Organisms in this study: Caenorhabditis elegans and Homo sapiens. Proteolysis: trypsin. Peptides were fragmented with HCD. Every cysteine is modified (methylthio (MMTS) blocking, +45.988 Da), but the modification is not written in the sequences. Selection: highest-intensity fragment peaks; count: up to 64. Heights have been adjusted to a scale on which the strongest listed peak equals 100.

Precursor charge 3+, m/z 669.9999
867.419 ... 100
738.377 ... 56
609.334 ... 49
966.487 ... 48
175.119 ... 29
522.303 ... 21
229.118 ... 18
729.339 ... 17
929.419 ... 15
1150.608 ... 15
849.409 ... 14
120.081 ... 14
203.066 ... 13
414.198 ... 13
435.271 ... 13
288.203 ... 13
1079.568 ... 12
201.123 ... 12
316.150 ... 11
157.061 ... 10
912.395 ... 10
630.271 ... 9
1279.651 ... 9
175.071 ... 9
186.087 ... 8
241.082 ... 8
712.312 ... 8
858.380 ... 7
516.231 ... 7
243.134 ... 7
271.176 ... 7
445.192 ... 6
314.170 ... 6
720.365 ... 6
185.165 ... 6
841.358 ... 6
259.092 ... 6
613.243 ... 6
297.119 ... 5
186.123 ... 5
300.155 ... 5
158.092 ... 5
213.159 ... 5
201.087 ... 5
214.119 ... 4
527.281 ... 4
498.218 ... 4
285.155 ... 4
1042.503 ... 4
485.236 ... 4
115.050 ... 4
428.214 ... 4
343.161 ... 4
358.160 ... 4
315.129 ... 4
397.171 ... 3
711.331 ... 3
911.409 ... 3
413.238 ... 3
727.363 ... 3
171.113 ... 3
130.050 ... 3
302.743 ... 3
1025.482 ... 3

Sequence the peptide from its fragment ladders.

With m/z 669.9999 and charge 3+, the precursor has a neutral mass of 2006.978 Da.

y ions: C-terminus first, starting mass water plus a proton (19.018):
y1 175.119: +156.101 = R
y2 288.203: +113.084 = L/I
y3 435.271: +147.068 = F
y4 522.303: +87.032 = S
y5 609.334: +87.031 = S
y6 738.377: +129.043 = E
y7 867.419: +129.042 = E
y8 966.487: +99.068 = V
y9 1079.568: +113.081 = L/I
y10 1150.608: +71.040 = A
y11 1279.651: +129.043 = E
Beyond the last y ion, up to the whole peptide (MH+): 728.33 = an unresolved gap

Here is the b series, read from the N-terminus and starting from a proton (1.007):
b2 203.066: +202.059 = a gap that fits A + M, or D + S (order open)
b3 316.150: +113.084 = L/I
b4 445.192: +129.042 = E
b5 516.231: +71.039 = A
b6 630.271: +114.040 = N
b7 729.339: +99.068 = V
b8 858.380: +129.041 = E
b9 929.419: +71.039 = A
b10 1042.503: +113.084 = L/I

The steps fix <gap 202.059>LEANVEALVEESSFLR, where a mass stands for residues that they leave open. L is written for L/I.

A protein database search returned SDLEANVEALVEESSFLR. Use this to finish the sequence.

- SD: calculated 202.059, observed 202.059
Total: 2006.980 Da calculated, 2006.978 Da from the precursor.

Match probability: 0.99
Assigned peaks:
* 120.081 = imm. F
* 158.092 = y1-17
* 175.071 = a2
* 175.119 = y1
* 185.165 = int. LV-28
* 186.087 = int. AN
* 186.123 = int. NV-28
* 201.087 = int. EA
* 201.123 = int. DL-28
* 203.066 = b2
* 213.159 = int. LV
* 214.119 = int. NV
* 229.118 = int. DL
* 241.082 = int. EE-18
* 243.134 = int. LE
* 259.092 = int. EE
* 271.176 = y2-17
* 285.155 = int. ANV
* 288.203 = y2
* 297.119 = int. EAN-18
* 300.155 = int. VEA
* 314.170 = int. LEA
* 315.129 = int. EAN
* 316.150 = b3
* 343.161 = int. NVE
* 358.160 = int. DLE
* 413.238 = int. VEAL
* 414.198 = int. EANV
* 428.214 = int. LEAN
* 435.271 = y3
* 445.192 = b4
* 498.218 = b5-18
* 516.231 = b5
* 522.303 = y4
* 609.334 = y5
* 613.243 = b6-17
* 630.271 = b6
* 711.331 = b7-18
* 712.312 = b7-17
* 720.365 = y6-18
* 729.339 = b7
* 738.377 = y6
* 841.358 = b8-17
* 849.409 = y7-18
* 858.380 = b8
* 867.419 = y7
* 911.409 = b9-18
* 912.395 = b9-17
* 929.419 = b9
* 966.487 = y8
* 1025.482 = b10-17
* 1042.503 = b10
* 1079.568 = y9
* 1150.608 = y10
* 1279.651 = y11